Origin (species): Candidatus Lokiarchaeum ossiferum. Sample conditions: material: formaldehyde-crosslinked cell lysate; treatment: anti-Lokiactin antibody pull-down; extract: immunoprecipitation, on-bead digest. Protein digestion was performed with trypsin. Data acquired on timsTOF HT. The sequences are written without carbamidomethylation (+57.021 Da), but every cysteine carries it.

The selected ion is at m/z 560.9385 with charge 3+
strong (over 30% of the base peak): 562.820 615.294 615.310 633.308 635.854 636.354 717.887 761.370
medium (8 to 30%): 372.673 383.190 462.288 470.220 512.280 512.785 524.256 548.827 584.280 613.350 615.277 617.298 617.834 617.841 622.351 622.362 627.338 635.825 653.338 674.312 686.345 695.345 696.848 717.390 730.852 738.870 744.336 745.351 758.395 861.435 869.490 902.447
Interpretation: GFSPADVFVQW(ox)QQR (uncertain, 40%)
Fragment matches: 633.31 [y4] | 761.37 [y5] | 695.35 [y11++] | 738.87 [y12++] | 674.31 [b7] | 615.29 [y4-H2O] | 744.34 [y5-NH3] | 372.67 [y5-NH3++] | 686.35 [y11-H2O++] | 902.45 [b9-H2O] | 383.19 [int. PADV]